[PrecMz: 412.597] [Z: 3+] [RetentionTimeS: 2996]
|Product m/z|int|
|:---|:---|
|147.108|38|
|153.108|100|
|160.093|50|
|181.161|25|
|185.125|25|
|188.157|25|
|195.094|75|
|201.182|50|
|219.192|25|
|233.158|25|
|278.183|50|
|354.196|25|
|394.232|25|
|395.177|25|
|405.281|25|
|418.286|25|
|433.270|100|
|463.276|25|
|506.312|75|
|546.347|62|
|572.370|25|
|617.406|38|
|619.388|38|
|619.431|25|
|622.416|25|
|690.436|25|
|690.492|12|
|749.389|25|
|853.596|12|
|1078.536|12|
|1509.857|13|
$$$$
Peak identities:
* 405.28 = a1
* 433.27 = b1
* 506.31 = y4
* 546.35 = b2
* 619.39 = y5
* 690.44 = y6
Top candidate: [iTRAQ8plex]-QLALFLAR
How sure: 0.98
Modified residues: an iTRAQ 8-plex tag on the N-terminus
Molecular formula: C51[13C]7H98N15[15N]O13
Intensity explained: 29%
Bonds covered: 4 of 7
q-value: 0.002
Source protein: Phosphatidylserine lipase ABHD16A (ABHD16A, O95870)
Species: Homo sapiens
Order not fixed by the main ion series: F5-R8

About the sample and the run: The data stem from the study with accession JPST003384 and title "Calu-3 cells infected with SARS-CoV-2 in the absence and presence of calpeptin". Biological source: Homo sapiens. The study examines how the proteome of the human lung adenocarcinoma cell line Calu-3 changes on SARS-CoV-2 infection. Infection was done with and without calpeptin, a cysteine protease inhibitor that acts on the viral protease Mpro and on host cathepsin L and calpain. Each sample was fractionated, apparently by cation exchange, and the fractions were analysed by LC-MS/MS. Sample details: strain: Calu-3; material: cells. Protein cleavage by trypsin. Recorded on TripleTOF 5600.